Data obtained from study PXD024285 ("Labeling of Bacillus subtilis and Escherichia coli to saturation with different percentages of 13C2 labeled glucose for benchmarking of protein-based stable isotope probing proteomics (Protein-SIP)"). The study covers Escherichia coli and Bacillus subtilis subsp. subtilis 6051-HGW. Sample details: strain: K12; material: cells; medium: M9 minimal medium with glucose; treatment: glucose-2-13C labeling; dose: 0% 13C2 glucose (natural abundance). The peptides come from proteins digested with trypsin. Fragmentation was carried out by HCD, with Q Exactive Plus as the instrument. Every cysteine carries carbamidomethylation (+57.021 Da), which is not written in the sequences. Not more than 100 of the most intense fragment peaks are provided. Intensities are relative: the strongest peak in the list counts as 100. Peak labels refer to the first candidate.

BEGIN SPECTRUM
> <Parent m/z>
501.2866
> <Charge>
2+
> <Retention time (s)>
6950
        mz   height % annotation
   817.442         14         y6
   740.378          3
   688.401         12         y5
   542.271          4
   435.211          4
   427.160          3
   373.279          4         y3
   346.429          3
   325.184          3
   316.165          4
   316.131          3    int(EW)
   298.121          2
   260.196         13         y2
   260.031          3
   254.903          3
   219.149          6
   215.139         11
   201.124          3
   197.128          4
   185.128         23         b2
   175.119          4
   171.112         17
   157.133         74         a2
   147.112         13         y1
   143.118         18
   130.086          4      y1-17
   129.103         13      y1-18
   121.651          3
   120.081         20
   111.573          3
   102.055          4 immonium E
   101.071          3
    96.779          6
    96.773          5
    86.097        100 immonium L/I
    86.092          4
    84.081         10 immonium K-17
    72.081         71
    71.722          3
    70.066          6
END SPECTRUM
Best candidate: ALEWEILK, probability 99%
Molecular formula: C48H76N10O13; Theoretical neutral mass: 1000.5593 Da; Bonds covered: 5 of 7; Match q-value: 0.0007; Source protein: Iron uptake system component EfeO (efeO, Q8XAS6); Position in protein: 64-71; Precursor neutral mass: 1000.559 Da; Order taken from the database: A1-L2, W4-E5